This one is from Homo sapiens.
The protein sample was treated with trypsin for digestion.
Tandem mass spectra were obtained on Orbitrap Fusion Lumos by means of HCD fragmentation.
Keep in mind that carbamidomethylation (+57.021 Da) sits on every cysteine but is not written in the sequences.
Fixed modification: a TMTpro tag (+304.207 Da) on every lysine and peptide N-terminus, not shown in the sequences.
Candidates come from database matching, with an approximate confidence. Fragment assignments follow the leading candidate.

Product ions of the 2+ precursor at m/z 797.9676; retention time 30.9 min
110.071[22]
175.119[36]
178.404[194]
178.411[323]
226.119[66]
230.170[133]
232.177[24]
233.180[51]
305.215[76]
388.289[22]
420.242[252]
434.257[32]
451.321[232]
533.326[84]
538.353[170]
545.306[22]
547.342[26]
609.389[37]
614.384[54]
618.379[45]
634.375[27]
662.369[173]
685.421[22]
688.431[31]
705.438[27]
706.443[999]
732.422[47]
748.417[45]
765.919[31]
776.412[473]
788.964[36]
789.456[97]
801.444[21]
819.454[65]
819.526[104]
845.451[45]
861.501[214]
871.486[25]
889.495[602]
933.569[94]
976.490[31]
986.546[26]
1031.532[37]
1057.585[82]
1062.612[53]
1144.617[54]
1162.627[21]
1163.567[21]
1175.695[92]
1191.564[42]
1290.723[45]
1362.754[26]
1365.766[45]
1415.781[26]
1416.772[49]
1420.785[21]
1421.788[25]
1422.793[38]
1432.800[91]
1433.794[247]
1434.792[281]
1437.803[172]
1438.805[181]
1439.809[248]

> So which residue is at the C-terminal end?
It is lysine (K).

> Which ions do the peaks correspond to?
305.215 [tag ion], 420.242 [b1], 451.321 [y1], 533.326 [b2], 538.353 [y2], 609.389 [y3], 634.375 [a3], 662.369 [b3], 688.431 [y4-H2O], 706.443 [y4], 748.417 [a4], 776.412 [b4], 788.964 [p-H2O^2], 789.456 [p-NH3^2], 819.526 [y5], 861.501 [a5], 871.486 [b5-H2O], 889.495 [b5], 933.569 [y6], 986.546 [b6], 1057.585 [b7], 1062.612 [y7], 1144.617 [b8], 1175.695 [y8]

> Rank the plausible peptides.
1. DLENLPASK (firm, 99%)

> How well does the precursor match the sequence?
Error in ppm: -1.0 (calculated m/z 797.9684).

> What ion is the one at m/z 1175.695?
m/z 1175.695 is due to y8, that is, the last 8 residues (LENLPASK), charge 1+.

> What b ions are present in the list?
b1, b2, b3, b4, b5, b6, b7 and b8.